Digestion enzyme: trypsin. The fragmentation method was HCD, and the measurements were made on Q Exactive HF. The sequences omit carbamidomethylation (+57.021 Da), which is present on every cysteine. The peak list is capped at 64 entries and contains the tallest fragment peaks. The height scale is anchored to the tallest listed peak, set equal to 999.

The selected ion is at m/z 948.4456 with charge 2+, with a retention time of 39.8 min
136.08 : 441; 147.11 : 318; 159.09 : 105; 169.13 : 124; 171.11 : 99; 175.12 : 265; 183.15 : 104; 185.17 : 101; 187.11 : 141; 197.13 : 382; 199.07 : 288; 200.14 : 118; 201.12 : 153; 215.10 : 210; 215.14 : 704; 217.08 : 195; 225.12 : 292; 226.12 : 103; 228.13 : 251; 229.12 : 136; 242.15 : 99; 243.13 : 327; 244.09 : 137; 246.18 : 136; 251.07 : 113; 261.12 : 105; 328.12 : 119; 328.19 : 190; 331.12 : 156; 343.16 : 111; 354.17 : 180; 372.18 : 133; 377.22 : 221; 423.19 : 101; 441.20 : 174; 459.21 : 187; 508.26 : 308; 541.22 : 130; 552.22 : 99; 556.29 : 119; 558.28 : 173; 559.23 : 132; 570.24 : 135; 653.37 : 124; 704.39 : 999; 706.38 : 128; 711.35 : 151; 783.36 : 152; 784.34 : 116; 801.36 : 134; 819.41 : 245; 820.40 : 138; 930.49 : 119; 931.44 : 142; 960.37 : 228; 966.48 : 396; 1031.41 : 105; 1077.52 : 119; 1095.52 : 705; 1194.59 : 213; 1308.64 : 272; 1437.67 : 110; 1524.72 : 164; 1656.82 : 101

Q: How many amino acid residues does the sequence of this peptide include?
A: Residue count: 16.

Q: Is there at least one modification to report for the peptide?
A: No, nothing to report.

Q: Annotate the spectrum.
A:
- 147.11: y1
- 169.13: internal PV-CO
- 197.13: internal PV
- 199.07: internal ES-H2O
- 201.12: internal VE-CO
- 215.14: a2
- 217.08: internal ES
- 225.12: b2-H2O
- 229.12: internal VE
- 243.13: b2
- 244.09: internal EN
- 246.18: y2
- 331.12: internal SEN
- 343.16: internal ENV
- 354.17: b3-H2O
- 372.18: b3
- 377.22: y3
- 441.20: b4-H2O
- 459.21: b4
- 508.26: y4
- 558.28: internal PVMMV
- 570.24: b5-H2O
- 704.39: y6
- 783.36: b7-H2O
- 784.34: b7-NH3
- 801.36: b7
- 819.41: y7
- 966.48: y8
- 1077.52: y9-H2O
- 1095.52: y9
- 1194.59: y10
- 1308.64: y11
- 1437.67: y12
- 1524.72: y13

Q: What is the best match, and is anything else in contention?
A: EIESENVEFDPVMMVK [99%]

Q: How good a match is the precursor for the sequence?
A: Taking 948.4419 as the calculated m/z, the error equals +3.9 ppm.

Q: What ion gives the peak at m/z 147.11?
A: The identity of the m/z 147.11 peak is y1: the last residue (K), charge 1+.

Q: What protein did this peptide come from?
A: Uncharacterized protein (pdam_00024073, A0A3M6U0K1, Pocillopora damicornis), residues 74 to 89.

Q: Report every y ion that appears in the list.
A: y1, y2, y3, y4, y6, y7, y8, y9, y10, y11, y12 and y13.